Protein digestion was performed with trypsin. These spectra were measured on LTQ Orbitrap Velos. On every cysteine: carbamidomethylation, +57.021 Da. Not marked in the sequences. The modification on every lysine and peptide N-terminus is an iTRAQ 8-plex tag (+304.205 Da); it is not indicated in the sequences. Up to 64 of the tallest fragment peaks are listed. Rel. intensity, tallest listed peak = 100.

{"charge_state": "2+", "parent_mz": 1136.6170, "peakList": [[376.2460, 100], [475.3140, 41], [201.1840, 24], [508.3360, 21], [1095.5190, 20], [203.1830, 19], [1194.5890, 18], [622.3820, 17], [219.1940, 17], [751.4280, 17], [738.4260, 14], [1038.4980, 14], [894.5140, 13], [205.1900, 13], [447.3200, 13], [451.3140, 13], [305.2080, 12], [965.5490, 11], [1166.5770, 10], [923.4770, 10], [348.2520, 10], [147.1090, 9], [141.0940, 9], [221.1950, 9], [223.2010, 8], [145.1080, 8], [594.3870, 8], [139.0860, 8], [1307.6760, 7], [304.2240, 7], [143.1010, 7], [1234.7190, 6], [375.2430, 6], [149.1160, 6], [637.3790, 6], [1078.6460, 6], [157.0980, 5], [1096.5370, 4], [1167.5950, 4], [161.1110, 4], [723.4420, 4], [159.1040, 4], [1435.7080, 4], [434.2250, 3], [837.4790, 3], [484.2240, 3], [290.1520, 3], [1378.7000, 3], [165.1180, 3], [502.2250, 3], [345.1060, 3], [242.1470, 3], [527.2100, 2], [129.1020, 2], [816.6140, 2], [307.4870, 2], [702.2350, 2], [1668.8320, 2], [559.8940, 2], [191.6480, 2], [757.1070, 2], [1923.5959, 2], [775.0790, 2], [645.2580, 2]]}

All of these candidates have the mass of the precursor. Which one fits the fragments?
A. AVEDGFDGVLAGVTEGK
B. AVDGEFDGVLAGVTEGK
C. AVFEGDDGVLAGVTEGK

C, peptide AVFEGDDGVLAGVTEGK.

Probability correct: 0.99
Assigned peaks:
129.1020: internal GV-CO
157.0980: internal GV
242.1470: internal LAG
305.2080: tag ion
348.2520: a(1)+
376.2460: b(1)+
447.3200: a(2)+
451.3140: y(1)+
475.3140: b(2)+
508.3360: y(2)+
594.3870: a(3)+
622.3820: b(3)+
637.3790: y(3)+
738.4260: y(4)+
751.4280: b(4)+
894.5140: y(6)+
923.4770: b(6)+
965.5490: y(7)+
1038.4980: b(7)+
1078.6460: y(8)+
1095.5190: b(8)+
1194.5890: b(9)+
1234.7190: y(10)+
1307.6760: b(10)+
1378.7000: b(11)+